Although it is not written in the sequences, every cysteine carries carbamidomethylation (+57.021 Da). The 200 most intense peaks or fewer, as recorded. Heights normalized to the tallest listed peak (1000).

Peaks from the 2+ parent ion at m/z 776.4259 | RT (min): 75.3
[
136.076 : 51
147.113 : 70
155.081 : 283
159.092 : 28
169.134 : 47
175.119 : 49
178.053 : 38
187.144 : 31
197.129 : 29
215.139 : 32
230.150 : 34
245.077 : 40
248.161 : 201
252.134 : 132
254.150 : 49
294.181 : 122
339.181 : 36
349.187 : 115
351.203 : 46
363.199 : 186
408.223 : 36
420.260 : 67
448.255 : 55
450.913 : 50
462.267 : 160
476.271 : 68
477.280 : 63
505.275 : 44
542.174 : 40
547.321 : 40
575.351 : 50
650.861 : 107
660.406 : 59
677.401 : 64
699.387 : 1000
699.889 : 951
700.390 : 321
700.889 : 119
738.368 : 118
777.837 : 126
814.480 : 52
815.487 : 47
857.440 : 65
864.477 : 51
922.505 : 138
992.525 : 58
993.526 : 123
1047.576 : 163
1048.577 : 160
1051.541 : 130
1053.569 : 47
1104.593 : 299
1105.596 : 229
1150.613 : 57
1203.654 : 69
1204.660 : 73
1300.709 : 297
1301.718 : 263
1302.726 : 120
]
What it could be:
* PGPPVGPVIFDEVTK	confident
Modifications: none
Monoisotopic mass: 1550.8344 Da
Precursor mass error: +1.8 ppm
Bonds covered: 9 of 14
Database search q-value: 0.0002
From protein: Titin (Ttn, A2ASS6)
Residues: 18701-18715
Residues the ladder does not order: P1-G2, P7-I9, F10-D11, E12-V13
Peak annotations: y1 (147.11) | y2 (248.16) | y4 (476.27) | y6 (738.37) | y9 (1047.58) | y10 (1104.59) | y11 (1203.65) | y12 (1300.71) | y12 2+ (650.86) | y13 2+ (699.39) | b2 (155.08) | b3 (252.13) | b4 (349.19) | b5 (448.26) | b6 (505.28) | b9 (814.48) | y2-H2O (230.15) | a5 (420.26) | a6 (477.28) | internal PV-CO (169.13) | internal PV (197.13) | internal DE (245.08) | internal PVG (254.15) | internal PPV (294.18) | internal GPPV (351.20) | internal PPVGPV (547.32) | y13 2+ M+1 (699.89) | y13 2+ M+2 (700.39) | y13 2+ M+3 (700.89) | b9 M+1 (815.49) | y9 M+1 (1048.58) | y10 M+1 (1105.60) | y11 M+1 (1204.66) | y12 M+1 (1301.72) | y12 M+2 (1302.73)

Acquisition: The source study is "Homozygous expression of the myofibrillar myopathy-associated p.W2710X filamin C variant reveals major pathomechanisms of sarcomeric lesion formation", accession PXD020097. Sample species: Mus musculus. Recorded for this sample: material: soleus muscle fiber sarcoplasm, laser-microdissected; extract: tryptic digest. Digestion protease: trypsin. Note that the instrument was Q Exactive.